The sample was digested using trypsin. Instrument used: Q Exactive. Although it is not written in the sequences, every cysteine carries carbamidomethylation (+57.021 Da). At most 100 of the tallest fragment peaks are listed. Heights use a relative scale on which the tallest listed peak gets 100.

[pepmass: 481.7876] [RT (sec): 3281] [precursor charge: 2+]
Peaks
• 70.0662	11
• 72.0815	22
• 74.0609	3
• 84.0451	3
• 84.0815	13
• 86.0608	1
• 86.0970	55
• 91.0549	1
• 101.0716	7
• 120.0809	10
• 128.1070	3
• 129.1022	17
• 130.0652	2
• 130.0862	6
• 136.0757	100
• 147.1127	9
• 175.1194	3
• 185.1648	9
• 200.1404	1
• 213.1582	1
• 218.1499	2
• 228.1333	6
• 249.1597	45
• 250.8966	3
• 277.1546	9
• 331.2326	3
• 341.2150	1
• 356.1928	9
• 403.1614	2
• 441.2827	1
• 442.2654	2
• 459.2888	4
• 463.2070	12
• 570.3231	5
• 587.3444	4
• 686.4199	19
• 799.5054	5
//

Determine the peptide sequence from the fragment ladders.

Taking the precursor at m/z 481.7876 with its charge of 2+, we get a neutral mass of 961.561 Da.

y series, reading in from the C-terminus, initial value water plus a proton (19.018):
y1 147.1127: +128.0949 = K
y2 218.1499: +71.0372 = A
y3 331.2326: +113.0827 = L/I
y4 459.2888: +128.0562 = Q
y5 587.3444: +128.0556 = Q
y6 686.4199: +99.0755 = V
y7 799.5054: +113.0855 = L/I
What is left from the last y ion to MH+: 163.06 = Y

The matching peptide is YLVQQLAK; 961.560 Da is its calculated mass. The mass differences alone cannot distinguish L from I.

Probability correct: 0.99
Fragment annotation: 147.1127 y1, 218.1499 y2, 331.2326 y3, 459.2888 y4, 587.3444 y5, 686.4199 y6, 799.5054 y7, 277.1546 b2, 129.1022 y1-H2O, 130.0862 y1-NH3, 200.1404 y2-H2O, 441.2827 y4-H2O, 442.2654 y4-NH3, 570.3231 y5-NH3, 249.1597 a2, 185.1648 internal LV-CO, 213.1582 internal LV, 228.1333 internal VQ, 356.1928 internal VQQ, 72.0815 immonium V, 84.0451 immonium Q-NH3, 84.0815 immonium K-NH3, 86.0970 immonium L/I, 101.0716 immonium Q, 136.0757 immonium Y